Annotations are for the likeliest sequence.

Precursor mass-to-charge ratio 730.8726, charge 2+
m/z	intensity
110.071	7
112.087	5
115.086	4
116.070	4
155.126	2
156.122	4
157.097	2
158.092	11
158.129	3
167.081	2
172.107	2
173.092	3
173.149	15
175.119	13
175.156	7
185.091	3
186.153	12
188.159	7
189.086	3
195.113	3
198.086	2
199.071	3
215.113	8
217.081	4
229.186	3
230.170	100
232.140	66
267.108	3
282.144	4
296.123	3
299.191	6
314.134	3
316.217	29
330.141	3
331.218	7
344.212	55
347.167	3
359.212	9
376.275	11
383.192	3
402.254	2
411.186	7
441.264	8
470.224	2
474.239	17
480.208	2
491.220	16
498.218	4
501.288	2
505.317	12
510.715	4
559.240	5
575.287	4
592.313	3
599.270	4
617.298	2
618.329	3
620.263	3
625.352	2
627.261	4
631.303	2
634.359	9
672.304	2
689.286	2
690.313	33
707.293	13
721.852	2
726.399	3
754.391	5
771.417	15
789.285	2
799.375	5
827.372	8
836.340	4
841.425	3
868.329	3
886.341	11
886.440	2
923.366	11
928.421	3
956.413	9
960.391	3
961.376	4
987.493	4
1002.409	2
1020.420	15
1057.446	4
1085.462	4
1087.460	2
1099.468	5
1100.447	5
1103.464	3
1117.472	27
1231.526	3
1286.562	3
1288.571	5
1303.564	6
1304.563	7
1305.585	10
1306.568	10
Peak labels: [(110.071, "imm H"), (230.170, "tag ion"), (331.218, "a1"), (359.212, "b1"), (376.275, "y1"), (474.239, "b2"), (505.317, "y2"), (575.287, "b3"), (634.359, "y3"), (672.304, "b4-H2O"), (690.313, "b4"), (754.391, "y4-NH3"), (771.417, "y4"), (799.375, "a5"), (827.372, "b5"), (886.440, "y5"), (928.421, "a6"), (956.413, "b6"), (987.493, "y6"), (1085.462, "b7")]
ID: (tmt)-EDTDHEEK(tmt)
Posterior probability: 0.90
PTMs: a TMT 6/10/11-plex tag on the N-terminus and a TMT 6/10/11-plex tag on K8 | Chemical formula: C55[13C]8H99N13[15N]2O24 | Calculated mass: 1459.7196 Da | Mass error: +7.5 ppm | Explained intensity: 33% | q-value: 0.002

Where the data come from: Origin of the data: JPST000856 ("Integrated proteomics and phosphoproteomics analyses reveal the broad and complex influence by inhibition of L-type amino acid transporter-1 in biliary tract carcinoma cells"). The sample material stems from Homo sapiens. Recorded for this sample: strain: KKU-055; material: biliary tract cancer cells; extract: whole proteome. The digest was prepared with trypsin. Instrument for these spectra: Q Exactive.